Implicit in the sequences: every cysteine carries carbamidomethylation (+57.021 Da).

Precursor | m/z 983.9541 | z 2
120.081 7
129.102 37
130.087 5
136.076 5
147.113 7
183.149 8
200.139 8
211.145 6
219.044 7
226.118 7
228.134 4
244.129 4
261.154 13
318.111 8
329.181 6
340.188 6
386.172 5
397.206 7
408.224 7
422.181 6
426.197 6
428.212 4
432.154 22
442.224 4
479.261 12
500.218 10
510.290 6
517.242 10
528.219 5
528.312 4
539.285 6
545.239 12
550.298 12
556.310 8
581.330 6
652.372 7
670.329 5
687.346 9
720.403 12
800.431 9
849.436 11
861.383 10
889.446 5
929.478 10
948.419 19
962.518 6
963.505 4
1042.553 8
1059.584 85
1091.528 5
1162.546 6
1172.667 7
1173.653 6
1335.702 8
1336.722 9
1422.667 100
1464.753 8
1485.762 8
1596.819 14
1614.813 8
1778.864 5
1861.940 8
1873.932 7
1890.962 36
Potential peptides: unidentified
Observed mass: 1965.894 Da

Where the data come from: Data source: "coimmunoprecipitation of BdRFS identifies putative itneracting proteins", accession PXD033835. Sampled organism(s): Brachypodium distachyon. Conditions of this sample: material: leaf; health: healthy; extract: co-immunoprecipitation eluate, in-gel trypsin digest. The digestion used trypsin. Measured on Q Exactive HF. Processing: isotope clusters collapsed and converted to charge 1; other peaks left as measured.